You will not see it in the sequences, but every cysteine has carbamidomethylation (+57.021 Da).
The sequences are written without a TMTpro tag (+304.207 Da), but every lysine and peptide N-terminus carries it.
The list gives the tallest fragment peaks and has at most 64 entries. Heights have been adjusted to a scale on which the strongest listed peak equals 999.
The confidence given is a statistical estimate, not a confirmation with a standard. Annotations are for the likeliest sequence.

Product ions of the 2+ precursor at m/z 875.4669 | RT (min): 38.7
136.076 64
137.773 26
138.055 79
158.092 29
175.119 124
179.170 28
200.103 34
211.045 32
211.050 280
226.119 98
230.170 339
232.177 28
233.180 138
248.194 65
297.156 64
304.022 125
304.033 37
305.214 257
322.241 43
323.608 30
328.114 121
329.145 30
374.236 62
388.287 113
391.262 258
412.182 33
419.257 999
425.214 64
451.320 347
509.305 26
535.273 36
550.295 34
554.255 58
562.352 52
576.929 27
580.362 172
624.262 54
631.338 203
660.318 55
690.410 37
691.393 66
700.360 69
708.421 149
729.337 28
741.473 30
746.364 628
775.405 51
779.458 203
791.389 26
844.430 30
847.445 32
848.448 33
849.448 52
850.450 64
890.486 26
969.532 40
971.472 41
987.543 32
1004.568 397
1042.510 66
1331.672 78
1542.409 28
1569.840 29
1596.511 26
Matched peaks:
419.257,b1
746.364,b4
1004.568,y6
451.320,y1
391.262,a1
305.214,whole tag
631.338,b3
779.458,y4
580.362,y2
708.421,y3
328.114,int(PDD)
226.119,int(PQ)
1331.672,y9
1042.510,b7
691.393,y3-NH3
425.214,int(PQAQ)
297.156,int(PQA)
554.255,int(PQAQE)
624.262,int(PDDPQA)
562.352,y2-H2O
971.472,b6
690.410,y3-H2O
200.103,int(QA)
412.182,int(DPQA)
987.543,y6-NH3
329.145,int(AQE)
729.337,b4-NH3
890.486,y5-NH3
Candidate peptides:
1. NPDDPQAQEK (near certain)
Mods: only the fixed ones; Formula: C62[13C]14H122N16[15N]4O26; Theoretical neutral mass: 1748.9190 Da; Explained intensity: 66%; Bonds covered: 7 of 9; From protein: DnaJ homolog subfamily B member 11 (Dnajb11, Q6TUG0); Residues: 57-66; Taxon: Rattus norvegicus; Observed mass: 1748.919 Da

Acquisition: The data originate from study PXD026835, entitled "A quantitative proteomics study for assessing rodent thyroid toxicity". Sample origin: Rattus norvegicus. Recorded for this sample: strain: Wistar (RjHan:WI), male; material: liver; fraction: 2. Digestion of the proteins employed trypsin. Note that the data were acquired on Q Exactive HF with HCD fragmentation.